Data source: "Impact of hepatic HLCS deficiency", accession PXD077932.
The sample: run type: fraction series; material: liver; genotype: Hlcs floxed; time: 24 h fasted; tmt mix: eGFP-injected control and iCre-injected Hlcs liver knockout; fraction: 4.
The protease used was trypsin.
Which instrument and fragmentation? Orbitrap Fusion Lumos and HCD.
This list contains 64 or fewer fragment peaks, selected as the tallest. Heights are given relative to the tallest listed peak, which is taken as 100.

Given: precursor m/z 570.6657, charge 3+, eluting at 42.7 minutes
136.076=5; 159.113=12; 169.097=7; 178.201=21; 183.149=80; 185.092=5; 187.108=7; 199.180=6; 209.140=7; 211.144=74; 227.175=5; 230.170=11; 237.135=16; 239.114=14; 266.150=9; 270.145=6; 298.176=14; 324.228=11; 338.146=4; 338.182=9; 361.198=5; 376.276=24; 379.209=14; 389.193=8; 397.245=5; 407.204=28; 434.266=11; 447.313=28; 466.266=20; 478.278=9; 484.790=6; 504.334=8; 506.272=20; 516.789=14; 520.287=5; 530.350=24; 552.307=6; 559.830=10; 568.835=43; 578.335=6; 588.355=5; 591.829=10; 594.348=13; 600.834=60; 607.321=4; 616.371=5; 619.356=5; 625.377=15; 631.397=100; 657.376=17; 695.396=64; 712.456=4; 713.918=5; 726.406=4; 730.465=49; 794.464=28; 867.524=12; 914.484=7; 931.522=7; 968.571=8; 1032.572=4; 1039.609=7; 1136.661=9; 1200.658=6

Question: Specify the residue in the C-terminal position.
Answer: K = lysine.

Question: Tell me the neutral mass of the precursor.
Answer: 1708.975 Da [(m/z − 1.00728) × 3].

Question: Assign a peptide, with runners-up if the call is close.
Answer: VSPLLPATHVTM[Oxidation]AK[TMT6plex] (confidence 0.99)

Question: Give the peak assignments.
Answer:
m/z 159.113: a(2)
m/z 169.097: b(2)-H2O
m/z 187.108: b(2)
m/z 230.170: cleaved tag
m/z 266.150: b(3)-H2O
m/z 270.145: internal-PAT
m/z 298.176: internal-SPL
m/z 324.228: internal-PLL
m/z 338.182: internal-THV
m/z 376.276: y(1)
m/z 397.245: b(4)
m/z 407.204: internal-PATH
m/z 434.266: y(6)-CH4SO^2
m/z 447.313: y(2)
m/z 466.266: y(6)^2
m/z 484.790: y(7)-CH4SO^2
m/z 506.272: internal-PATHV
m/z 516.789: y(7)^2
m/z 530.350: y(3)-CH4SO
m/z 552.307: y(8)^2
m/z 568.835: y(9)-CH4SO^2
m/z 591.829: y(9)-H2O^2
m/z 594.348: y(3)
m/z 600.834: y(9)^2
m/z 607.321: internal-PATHVT
m/z 625.377: y(10)-CH4SO^2
m/z 631.397: y(4)-CH4SO
m/z 657.376: y(10)^2
m/z 695.396: y(4)
m/z 713.918: y(11)^2
m/z 730.465: y(5)-CH4SO
m/z 794.464: y(5)
m/z 867.524: y(6)-CH4SO
m/z 931.522: y(6)
m/z 968.571: y(7)-CH4SO
m/z 1032.572: y(7)
m/z 1039.609: y(8)-CH4SO
m/z 1136.661: y(9)-CH4SO
m/z 1200.658: y(9)

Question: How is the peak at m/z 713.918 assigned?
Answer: The ion y(11)^2 accounts for m/z 713.918: the last 11 residues (LLPATHVTMAK), charge 2+.

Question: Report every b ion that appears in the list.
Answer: b2 and b4.